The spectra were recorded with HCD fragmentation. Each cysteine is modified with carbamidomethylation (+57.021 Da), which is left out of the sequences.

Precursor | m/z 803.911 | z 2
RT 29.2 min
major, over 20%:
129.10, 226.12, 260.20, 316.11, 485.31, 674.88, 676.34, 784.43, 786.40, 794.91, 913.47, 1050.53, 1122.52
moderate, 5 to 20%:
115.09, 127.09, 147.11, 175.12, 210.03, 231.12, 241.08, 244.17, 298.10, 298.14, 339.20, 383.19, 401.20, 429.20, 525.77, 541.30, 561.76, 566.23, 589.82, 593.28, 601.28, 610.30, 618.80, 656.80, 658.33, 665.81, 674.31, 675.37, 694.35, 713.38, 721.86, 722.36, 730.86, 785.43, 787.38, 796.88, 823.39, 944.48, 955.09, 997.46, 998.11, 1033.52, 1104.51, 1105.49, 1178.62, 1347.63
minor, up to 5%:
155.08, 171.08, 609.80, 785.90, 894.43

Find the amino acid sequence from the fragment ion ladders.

In neutral form, the 2+ precursor at m/z 803.911 has a mass of 1605.807 Da.

y-ion ladder, read starting at the C-terminus, from H2O plus a proton (19.018):
y1 147.11: +128.09 = K
y2 260.20: +113.09 = L/I
y4 485.31: +225.11 = possibly P + Q (order not shown)
y6 713.38: +228.07 = perhaps N + N
y7 784.43: +71.05 = A
y8 913.47: +129.04 = E
y9 1050.53: +137.06 = H
y10 1178.62: +128.09 = K
Taking the last y ion from MH+ leaves 428.19 = an open gap

b ions: N-terminus first, starting mass one proton (1.007):
b? 316.11: +315.10 = possibly E + W (order not shown)
b? 429.20: +113.09 = L/I
b? 694.35: +265.15 = possibly H + K (order not shown)
b? 823.39: +129.04 = E
b? 894.43: +71.04 = A
b? 1122.52: +228.09 = possibly M + P, or N + N (order not shown)
b? 1347.63: +225.11 = possibly P + Q (order not shown)
Subtracting water and the last b ion from MH+: 241.17 = possibly K + L/I (order not shown)

Result: [gap 315.10]LKHEA[gap 228.09][gap 225.11]LK, incomplete where a mass is shown. Read L as L or I.

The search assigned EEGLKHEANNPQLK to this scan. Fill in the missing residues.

EEG weighs 315.107, for the gap of 315.10.
NN weighs 228.086, for the gap of 228.09.
PQ weighs 225.111, for the gap of 225.11.
The whole peptide comes to 1605.811 Da, against 1605.807 measured.

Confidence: 99%
Ions assigned:
y1-H2O: 129.10
y1: 147.11
int(PQ): 226.12
b2-H2O: 241.08
y2: 260.20
b3-H2O: 298.10
b3: 316.11
int(PQL): 339.20
a4: 401.20
b4: 429.20
y4: 485.31
y9^2+: 525.77
b10^2+: 561.76
y10^2+: 589.82
b11-H2O^2+: 601.28
b11^2+: 610.30
b12-NH3^2+: 665.81
b12^2+: 674.31
y12^2+: 674.88
b6-H2O: 676.34
b6: 694.35
y6: 713.38
b13-H2O^2+: 721.86
b13-NH3^2+: 722.36
b13^2+: 730.86
y7: 784.43
precursor-H2O^2+: 794.91
b7: 823.39
b8: 894.43
y8: 913.47
y9-NH3: 1033.52
y9: 1050.53
b10-H2O: 1104.51
b10-NH3: 1105.49
b10: 1122.52
y10: 1178.62
b12: 1347.63